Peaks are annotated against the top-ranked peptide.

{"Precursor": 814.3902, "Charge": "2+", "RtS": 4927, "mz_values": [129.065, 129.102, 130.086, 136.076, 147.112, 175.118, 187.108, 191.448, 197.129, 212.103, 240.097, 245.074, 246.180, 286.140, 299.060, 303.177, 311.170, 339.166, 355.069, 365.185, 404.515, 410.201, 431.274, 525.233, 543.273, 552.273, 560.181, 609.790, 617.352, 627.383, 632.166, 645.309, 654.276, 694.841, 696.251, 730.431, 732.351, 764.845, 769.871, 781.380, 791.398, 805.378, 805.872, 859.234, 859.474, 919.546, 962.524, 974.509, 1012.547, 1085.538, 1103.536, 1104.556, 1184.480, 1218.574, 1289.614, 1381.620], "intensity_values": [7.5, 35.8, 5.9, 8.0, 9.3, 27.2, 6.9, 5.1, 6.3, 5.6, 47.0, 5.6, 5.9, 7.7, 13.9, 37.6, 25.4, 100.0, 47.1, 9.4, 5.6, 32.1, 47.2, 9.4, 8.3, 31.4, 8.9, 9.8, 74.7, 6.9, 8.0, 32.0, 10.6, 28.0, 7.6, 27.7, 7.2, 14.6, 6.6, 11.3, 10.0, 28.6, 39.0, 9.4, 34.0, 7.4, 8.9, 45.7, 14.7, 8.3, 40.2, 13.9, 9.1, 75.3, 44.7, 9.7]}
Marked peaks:
* 175.118 = y1
* 303.177 = y2
* 431.274 = y3
* 617.352 = y4
* 730.431 = y5
* 859.474 = y6
* 974.509 = y7
* 1103.536 = y8
* 552.273 = y8 2+
* 1218.574 = y9
* 609.790 = y9 2+
* 1289.614 = y10
* 645.309 = y10 2+
* 694.841 = y11 2+
* 240.097 = b2
* 339.166 = b3
* 410.201 = b4
* 525.233 = b5
* 654.276 = b6
* 1085.538 = y8-H2O
* 543.273 = y8-H2O 2+
* 212.103 = a2
* 311.170 = a3
* 805.378 = parent-H2O 2+
* 805.872 = parent-NH3 2+
* 245.074 = int. DE
* 286.140 = int. VAD
Matches:
  (pyro)-QQVADEDEIWKQR (confident)
Modifications: cyclisation to pyroglutamate on the N-terminus | Calculated mass: 1626.7638 Da | From protein: Protein PRRC2C (PRRC2C, Q9Y520) | Location: 436-448 | Measured neutral mass: 1626.766 Da | Order not shown by the fragments: Q1-Q2

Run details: Sample origin: Homo sapiens. Experimental condition: strain: HEK293T; material: cells. enzyme=trypsin. The method of fragmentation was HCD.